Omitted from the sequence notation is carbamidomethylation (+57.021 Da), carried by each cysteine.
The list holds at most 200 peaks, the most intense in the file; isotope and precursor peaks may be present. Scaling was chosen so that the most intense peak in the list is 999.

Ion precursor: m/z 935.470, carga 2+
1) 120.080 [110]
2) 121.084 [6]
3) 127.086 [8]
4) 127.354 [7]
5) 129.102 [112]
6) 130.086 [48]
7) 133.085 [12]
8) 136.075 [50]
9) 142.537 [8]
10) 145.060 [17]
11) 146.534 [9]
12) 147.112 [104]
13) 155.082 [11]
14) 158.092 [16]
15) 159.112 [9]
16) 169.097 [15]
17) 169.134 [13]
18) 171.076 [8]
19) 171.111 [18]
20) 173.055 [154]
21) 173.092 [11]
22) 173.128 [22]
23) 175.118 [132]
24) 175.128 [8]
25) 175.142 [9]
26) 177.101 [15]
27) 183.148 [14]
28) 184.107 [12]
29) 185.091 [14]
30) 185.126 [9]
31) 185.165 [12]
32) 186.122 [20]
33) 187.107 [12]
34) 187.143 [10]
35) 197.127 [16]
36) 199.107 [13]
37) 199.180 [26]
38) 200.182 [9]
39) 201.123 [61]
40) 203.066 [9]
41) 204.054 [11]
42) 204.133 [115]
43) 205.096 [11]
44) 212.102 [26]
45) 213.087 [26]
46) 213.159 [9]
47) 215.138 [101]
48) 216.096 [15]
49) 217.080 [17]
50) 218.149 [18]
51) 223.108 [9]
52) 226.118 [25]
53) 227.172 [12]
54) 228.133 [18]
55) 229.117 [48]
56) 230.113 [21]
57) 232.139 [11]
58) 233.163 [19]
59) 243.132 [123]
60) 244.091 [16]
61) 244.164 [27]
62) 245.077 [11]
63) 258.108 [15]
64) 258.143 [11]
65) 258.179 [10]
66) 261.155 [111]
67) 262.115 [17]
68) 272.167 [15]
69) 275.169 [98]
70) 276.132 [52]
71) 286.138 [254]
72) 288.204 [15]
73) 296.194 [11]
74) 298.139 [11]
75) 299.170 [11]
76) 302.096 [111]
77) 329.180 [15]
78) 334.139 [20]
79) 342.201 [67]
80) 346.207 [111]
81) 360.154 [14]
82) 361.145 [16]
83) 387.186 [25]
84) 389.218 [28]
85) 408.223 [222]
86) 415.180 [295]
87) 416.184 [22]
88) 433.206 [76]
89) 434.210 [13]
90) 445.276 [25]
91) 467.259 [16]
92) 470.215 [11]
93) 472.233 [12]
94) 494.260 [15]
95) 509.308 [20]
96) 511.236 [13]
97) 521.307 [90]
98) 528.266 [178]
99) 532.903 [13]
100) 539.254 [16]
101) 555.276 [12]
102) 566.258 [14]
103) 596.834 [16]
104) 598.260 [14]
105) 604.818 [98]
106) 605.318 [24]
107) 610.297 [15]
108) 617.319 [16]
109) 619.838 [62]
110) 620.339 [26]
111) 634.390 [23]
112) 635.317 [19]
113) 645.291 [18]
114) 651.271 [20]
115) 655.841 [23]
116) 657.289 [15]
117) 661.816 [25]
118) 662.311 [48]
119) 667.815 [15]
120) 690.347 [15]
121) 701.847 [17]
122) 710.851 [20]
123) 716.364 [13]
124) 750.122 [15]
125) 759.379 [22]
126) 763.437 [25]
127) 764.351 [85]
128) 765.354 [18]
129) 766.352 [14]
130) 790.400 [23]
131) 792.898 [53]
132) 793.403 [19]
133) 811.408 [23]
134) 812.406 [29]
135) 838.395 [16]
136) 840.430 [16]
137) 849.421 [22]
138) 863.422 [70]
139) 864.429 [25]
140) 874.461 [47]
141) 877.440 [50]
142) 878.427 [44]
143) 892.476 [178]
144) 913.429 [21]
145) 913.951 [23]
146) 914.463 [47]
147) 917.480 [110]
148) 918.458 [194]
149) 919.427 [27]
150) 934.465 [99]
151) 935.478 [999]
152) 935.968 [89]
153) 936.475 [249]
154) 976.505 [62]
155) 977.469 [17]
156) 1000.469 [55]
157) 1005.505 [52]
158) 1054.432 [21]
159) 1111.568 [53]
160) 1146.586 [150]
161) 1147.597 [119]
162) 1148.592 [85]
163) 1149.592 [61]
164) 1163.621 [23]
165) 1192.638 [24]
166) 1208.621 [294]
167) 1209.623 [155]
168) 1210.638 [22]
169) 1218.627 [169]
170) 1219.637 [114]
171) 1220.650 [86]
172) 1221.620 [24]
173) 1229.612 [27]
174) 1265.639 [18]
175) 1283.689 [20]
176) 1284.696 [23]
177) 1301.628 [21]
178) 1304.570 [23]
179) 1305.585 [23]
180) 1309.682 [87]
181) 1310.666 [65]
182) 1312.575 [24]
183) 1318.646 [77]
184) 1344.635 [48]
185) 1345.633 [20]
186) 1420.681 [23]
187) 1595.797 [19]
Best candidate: [Carbamyl]-ELFQTPGHTEELVAAGK
Confidence in the match: confident, 99%
Modifications: carbamylation on the N-terminus; Elemental formula: C82H128N22O28; Calculated mass: 1868.9268 Da; Intensity explained: 26%
Annotation: 1208.621 is y12, 286.138 is b2, 1209.623 is y12 iso1, 173.055 is b1, 204.133 is y2, 129.102 is y1-H2O, 346.207 is y4, 917.480 is y9, 120.080 is imm(F), 147.112 is y1, 275.169 is y3, 604.818 is y12^2+, 1309.682 is y13, 433.206 is b3, 342.201 is int(ELV), 792.898 is y15^2+, 1111.568 is y11, 130.086 is y1-NH3, 662.311 is b5, 389.218 is int(LFQ), 445.276 is y5, 605.318 is y12^2+ iso1, 1312.575 is b11, 710.851 is y14-NH3^2+, 651.271 is int(PGHTEE), 186.122 is y2-H2O, 793.403 is y15^2+ iso1, 645.291 is b5-NH3, 145.060 is a1, 840.430 is y16-H2O^2+, 329.180 is y4-NH3, 434.210 is b3 iso1, 187.107 is y2-NH3, 299.170 is int(VAAG), 258.143 is a2, 121.084 is imm(F) iso1

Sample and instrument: This sample is of Homo sapiens origin. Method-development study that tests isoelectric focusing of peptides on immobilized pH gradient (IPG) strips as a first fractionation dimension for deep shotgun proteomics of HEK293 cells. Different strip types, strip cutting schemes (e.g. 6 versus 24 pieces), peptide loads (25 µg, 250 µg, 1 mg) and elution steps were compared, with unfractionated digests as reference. Sample details: run type: fraction series; strain: HEK293; material: cells; dose: 1 mg peptide; fraction: 01. Enzyme used for proteolysis: trypsin. The peptide ions were fragmented by HCD.